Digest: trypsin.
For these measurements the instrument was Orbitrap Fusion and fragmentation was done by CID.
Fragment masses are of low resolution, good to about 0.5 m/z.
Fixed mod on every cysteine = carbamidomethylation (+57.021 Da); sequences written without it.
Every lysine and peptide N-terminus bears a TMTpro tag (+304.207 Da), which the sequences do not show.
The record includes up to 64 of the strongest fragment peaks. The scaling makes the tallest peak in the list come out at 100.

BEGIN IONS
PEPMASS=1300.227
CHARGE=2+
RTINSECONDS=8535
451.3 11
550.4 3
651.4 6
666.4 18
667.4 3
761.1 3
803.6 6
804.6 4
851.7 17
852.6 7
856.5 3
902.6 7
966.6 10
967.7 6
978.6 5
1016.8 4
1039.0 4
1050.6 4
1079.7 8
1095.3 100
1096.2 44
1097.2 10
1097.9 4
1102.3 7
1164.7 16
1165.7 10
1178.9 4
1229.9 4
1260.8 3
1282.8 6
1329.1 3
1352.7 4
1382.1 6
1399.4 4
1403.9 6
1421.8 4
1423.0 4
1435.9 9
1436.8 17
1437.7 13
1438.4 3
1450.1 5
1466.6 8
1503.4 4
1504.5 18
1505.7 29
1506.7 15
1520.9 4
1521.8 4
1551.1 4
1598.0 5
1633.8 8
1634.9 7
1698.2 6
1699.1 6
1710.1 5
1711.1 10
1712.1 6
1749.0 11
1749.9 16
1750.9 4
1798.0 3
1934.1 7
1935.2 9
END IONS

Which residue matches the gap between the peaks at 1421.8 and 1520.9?
The observed gap, 99.1, agrees with the residue mass of valine (V), 99.1.

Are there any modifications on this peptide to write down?
No, none.

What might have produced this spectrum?
1. FVDHVFDEQVIDSLTVK 99%

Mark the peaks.
451.3: y(1) | 550.4: y(2) | 651.4: y(3) | 666.4: b(3) | 667.4: b(3) isotope | 803.6: b(4) | 804.6: b(4) isotope | 851.7: y(5) | 852.6: y(5) isotope | 902.6: b(5) | 966.6: y(6) | 1079.7: y(7) | 1164.7: b(7) | 1165.7: b(7) isotope | 1178.9: y(8) | 1403.9: b(9)-H2O | 1421.8: b(9) | 1435.9: y(10) | 1520.9: b(10) | 1521.8: b(10) isotope | 1633.8: b(11) | 1634.9: b(11) isotope | 1749.0: b(12) | 1934.1: y(14) | 1935.2: y(14) isotope